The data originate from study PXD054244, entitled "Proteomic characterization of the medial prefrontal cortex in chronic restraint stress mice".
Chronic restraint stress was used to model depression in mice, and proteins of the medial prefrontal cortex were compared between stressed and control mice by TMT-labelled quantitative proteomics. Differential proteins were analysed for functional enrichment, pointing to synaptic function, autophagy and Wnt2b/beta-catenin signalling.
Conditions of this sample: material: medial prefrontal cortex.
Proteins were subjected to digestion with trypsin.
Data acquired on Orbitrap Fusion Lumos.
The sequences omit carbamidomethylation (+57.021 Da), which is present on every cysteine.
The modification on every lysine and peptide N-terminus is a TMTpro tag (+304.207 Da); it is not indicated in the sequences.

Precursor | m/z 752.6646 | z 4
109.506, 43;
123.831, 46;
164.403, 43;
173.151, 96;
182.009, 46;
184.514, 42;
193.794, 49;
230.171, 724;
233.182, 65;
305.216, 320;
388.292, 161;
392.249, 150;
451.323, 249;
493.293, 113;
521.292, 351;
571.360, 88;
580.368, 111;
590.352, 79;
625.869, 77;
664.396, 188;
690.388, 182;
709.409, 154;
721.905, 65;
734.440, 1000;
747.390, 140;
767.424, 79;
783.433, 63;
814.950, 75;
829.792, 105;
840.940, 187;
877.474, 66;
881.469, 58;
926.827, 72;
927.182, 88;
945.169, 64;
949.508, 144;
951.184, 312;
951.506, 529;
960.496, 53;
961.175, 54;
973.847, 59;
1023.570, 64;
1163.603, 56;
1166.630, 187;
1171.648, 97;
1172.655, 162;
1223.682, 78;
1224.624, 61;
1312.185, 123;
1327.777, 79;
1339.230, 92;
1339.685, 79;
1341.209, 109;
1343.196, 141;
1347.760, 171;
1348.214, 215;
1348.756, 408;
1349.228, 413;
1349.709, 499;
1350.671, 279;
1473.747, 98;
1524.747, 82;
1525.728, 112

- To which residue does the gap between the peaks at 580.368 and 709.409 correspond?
  The step is 129.041; glutamate (E) has residue mass 129.043 and matches it.

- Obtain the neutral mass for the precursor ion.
  3006.629 Da, which is the difference m/z − 1.00728 multiplied by 4.

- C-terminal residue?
  K, lysine.

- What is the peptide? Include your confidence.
  1. SEPEKAEGEDGEKEEK - 0.99

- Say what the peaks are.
  451.323,y1
580.368,y2
709.409,y3
571.360,y4^2
1327.777,y6
664.396,y6^2
721.905,y7^2
814.950,y9^2
829.792,y14^3
392.249,b1
521.292,b2
747.390,b4
590.352,b5^2
625.869,b6^2
690.388,b7^2
783.433,b9^2
840.940,b10^2
493.293,a2
305.216,cleaved tag

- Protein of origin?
  Ryanodine receptor 2 (Ryr2, E9Q401), residues 4435 to 4450.

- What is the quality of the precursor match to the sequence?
  Calculated m/z 752.6608 implies an error of +5.1 ppm.

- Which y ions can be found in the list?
  y1, y2, y3, y4, y6, y7, y9 and y14.

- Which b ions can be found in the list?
  b1, b2, b4, b5, b6, b7, b9 and b10.